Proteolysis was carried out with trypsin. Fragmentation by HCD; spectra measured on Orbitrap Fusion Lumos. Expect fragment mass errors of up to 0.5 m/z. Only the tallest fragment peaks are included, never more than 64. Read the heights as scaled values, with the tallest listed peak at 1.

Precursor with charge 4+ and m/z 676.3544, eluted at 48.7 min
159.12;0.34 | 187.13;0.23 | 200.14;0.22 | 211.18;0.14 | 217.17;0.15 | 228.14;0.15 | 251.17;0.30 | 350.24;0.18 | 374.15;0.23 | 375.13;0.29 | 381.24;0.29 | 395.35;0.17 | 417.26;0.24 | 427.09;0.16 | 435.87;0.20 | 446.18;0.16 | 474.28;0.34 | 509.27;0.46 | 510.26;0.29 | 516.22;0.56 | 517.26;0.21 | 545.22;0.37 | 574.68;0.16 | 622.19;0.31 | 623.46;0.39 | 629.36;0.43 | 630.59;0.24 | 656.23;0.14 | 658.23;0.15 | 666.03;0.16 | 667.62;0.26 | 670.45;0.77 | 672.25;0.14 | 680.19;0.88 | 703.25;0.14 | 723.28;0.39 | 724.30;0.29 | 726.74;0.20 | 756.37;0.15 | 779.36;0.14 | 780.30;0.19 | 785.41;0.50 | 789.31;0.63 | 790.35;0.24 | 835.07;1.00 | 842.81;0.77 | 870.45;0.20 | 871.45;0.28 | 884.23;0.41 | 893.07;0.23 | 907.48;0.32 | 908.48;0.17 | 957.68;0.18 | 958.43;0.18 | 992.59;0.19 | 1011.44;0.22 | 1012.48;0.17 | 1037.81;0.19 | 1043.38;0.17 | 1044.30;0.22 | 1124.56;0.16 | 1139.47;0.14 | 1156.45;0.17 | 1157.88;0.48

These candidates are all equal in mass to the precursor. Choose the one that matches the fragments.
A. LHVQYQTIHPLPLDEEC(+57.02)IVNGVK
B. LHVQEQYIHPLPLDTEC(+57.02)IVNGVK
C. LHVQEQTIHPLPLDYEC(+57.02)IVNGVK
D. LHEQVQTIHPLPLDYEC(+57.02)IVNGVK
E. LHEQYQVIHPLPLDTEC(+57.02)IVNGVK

B: LHVQEQYIHPLPLDTEC(+57.02)IVNGVK. Match counts for b and y ions: 15 for A, 18 for B, 13 for C, 11 for D and 16 for E.

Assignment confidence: very strong
Assigned peaks: 228.14: y2-H2O; 251.17: b2; 350.24: b3; 395.35: y7^2+; 417.26: y4; 516.22: y5; 517.26: y5 isotope; 574.68: b9^2+; 623.46: b10^2+; 629.36: y6; 680.19: b11^2+; 785.41: b13^2+ or y20^3+; 789.31: y7; 790.35: y7 isotope; 842.81: b14^2+; 893.07: b15^2+; 957.68: b16^2+; 1011.44: b8; 1012.48: b8 isotope; 1037.81: b17^2+